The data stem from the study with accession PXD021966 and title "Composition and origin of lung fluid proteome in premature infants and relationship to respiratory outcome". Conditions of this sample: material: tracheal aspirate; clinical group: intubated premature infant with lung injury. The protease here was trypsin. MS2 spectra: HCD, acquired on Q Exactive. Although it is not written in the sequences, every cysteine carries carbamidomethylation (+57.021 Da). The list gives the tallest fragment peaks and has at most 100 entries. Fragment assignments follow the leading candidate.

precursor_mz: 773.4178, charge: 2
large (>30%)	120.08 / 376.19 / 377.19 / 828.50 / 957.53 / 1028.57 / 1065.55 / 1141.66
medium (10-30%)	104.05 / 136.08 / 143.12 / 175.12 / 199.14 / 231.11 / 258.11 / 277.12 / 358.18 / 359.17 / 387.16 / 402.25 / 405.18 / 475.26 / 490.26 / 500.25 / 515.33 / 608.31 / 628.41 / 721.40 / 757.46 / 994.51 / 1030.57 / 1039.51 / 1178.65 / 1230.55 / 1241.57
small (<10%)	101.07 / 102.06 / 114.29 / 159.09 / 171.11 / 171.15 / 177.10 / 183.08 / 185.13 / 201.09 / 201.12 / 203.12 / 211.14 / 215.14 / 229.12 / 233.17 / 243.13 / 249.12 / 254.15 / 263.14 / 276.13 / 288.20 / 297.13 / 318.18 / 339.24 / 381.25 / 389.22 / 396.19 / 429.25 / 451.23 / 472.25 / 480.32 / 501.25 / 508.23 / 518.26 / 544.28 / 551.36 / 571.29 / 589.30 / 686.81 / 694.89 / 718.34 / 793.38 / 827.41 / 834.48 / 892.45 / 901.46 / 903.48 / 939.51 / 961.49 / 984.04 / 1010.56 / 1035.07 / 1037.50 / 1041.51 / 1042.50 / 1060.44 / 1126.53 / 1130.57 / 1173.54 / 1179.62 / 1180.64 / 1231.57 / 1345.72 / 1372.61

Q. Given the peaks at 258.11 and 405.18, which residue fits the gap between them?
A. Gap of 147.07 observed, consistent with residue mass 147.07 for phenylalanine (F).

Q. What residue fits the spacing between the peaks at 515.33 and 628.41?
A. A gap of 113.08 fits leucine or isoleucine (L/I), residue mass 113.08.

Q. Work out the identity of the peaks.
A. 175.12 [y1], 288.20 [y2], 402.25 [y3], 515.33 [y4], 628.41 [y5], 757.46 [y6], 828.50 [y7], 957.53 [y8], 1028.57 [y9], 1141.66 [y10], 201.09 [b2], 258.11 [b3], 405.18 [b4], 518.26 [b5], 589.30 [b6], 718.34 [b7], 939.51 [y8-H2O], 1010.56 [y9-H2O], 183.08 [b2-H2O], 387.16 [b4-H2O], 500.25 [b5-H2O], 571.29 [b6-H2O], 102.06 [a1], 490.26 [a5], 185.13 [internal-LA], 215.14 [internal-EL-CO], 243.13 [internal-EL], 276.13 [internal-AGF], 318.18 [internal-GFL], 389.22 [internal-AGFL], 120.08 [imm. F]

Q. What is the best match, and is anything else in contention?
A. EAGFLAEAELLNLR
Match confidence: confident

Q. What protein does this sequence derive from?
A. Transketolase (TKT, P29401), residues 88 to 101.

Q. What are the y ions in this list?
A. y1, y2, y3, y4, y5, y6, y7, y8, y9 and y10.